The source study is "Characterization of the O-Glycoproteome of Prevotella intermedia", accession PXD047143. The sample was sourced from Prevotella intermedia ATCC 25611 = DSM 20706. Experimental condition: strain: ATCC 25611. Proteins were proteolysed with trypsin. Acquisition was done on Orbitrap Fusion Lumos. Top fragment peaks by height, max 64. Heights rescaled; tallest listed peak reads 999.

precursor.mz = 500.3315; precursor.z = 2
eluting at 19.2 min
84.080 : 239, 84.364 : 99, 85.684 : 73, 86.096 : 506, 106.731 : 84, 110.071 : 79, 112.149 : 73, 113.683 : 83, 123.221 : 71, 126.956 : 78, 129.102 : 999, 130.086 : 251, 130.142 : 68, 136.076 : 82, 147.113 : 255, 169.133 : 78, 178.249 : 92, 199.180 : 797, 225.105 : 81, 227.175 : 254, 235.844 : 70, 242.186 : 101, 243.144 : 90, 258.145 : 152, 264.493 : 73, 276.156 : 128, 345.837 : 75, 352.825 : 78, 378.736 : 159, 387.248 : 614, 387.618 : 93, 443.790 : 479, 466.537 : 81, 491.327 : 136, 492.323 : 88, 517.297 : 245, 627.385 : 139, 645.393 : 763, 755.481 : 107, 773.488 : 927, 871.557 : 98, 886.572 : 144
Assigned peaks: 84.080: imm(K-NH3) | 86.096: imm(L/I) | 129.102: y1-H2O | 130.086: y1-NH3 | 147.113: y1 | 199.180: a2 | 227.175: b2 | 242.186: b4++ | 258.145: y2-H2O | 276.156: y2 | 378.736: y6-NH3++ | 387.248: y6++ | 443.790: y7++ | 491.327: precursor-H2O++ | 517.297: y4 | 627.385: y5-H2O | 645.393: y5 | 755.481: y6-H2O | 773.488: y6 | 886.572: y7
Interpretation: LLKKLQEK
Assignment confidence: near certain
Close rivals: none close
PTMs: none | Monoisotopic mass: 998.6488 Da | Intensity explained: 81% | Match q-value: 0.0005